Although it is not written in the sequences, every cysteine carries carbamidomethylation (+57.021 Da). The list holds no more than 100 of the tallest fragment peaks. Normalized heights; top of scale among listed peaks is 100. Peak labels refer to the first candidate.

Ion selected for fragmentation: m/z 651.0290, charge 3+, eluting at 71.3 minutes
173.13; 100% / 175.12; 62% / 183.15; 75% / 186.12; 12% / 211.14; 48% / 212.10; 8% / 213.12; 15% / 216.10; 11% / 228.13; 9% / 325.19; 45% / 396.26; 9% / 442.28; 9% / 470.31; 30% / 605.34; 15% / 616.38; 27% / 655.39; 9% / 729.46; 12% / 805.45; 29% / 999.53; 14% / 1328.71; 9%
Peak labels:
173.13,a2
183.15,internal PL-CO
175.12,y1
211.14,internal PL
325.19,internal PLN
805.45,y7
605.34,y5
999.53,y9
186.12,y3++
442.28,y4
1328.71,b14-H2O
228.13,internal LN
Candidates:
1) TVPLNVSAGLGHSIYAPVR (0.90)
Formula: C88H143N25O25
Monoisotopic mass: 1950.0687 Da
Precursor mass error: -1.8 ppm
Share of listed intensity explained: 78%
Bond coverage: 6 of 18
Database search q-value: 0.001
Residues the ladder does not order: T1-L10, G11-H12, S13-I14, P17-V18

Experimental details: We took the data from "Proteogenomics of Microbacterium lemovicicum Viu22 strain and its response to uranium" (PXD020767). The sample under study is from Microbacterium sp. LEw-1055. The sample: strain: Viu22. Enzyme used for proteolysis: trypsin. The spectra were recorded on Q Exactive HF.